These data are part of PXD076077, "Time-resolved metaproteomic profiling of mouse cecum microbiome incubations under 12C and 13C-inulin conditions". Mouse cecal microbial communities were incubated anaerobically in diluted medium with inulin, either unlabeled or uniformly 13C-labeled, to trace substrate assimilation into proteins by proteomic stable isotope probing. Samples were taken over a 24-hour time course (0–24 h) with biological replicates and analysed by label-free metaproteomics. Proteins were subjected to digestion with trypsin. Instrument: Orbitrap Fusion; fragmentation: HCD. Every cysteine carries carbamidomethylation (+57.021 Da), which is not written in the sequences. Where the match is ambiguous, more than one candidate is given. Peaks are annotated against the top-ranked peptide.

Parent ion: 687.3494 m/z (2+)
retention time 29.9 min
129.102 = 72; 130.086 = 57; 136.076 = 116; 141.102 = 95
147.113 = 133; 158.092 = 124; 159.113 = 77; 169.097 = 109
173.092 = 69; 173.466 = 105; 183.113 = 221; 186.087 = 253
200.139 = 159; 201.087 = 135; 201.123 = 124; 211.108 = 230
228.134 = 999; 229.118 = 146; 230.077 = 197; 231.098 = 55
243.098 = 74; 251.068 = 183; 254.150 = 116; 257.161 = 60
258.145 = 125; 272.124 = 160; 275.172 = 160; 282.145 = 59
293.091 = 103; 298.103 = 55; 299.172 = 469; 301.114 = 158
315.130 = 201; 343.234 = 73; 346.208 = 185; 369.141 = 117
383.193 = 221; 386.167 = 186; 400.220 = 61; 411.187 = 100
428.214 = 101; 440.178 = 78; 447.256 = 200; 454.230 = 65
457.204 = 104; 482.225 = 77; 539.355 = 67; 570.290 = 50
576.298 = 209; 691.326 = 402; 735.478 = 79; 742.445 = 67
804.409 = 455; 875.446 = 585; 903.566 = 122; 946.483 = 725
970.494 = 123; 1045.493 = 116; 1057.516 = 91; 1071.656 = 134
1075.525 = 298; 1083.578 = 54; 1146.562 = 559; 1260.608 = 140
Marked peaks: y1 +K 147.113, y2 +Q 275.172, y3 +A 346.208, y4 +T 447.256, y5 +E 576.298, y6 +D 691.326, y7 +L 804.409, y8 +A 875.446, y9 +A 946.483, y10 +E 1075.525, y11 +A 1146.562, y12 +N 1260.608, b2 +IN 228.134, b3 +A 299.172, b4 +E 428.214, b6 +AA 570.290, y1-H2O 129.102, y1-NH3 130.086, y2-H2O 257.161, y2-NH3 258.145, y10-H2O 1057.516, b2-NH3 211.108, b3-NH3 282.145, b4-NH3 411.187, b5-NH3 482.225, a2 200.139, a4 400.220, int(NA-CO) 158.092, int(TA) 173.092, int(NA) 186.087, int(AE) 201.087, int(LD-CO) 201.123, int(LD) 229.118, int(ET) 231.098, int(AEA) 272.124, int(NAE) 315.130, int(NAEA) 386.167
Top candidate: INAEAALDETAQK
Est. probability: 99%
Modifications: none
Calculated monoisotopic mass: 1372.6834 Da
Error: +0.6 ppm
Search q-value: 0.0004
Order not fixed by the main ion series: none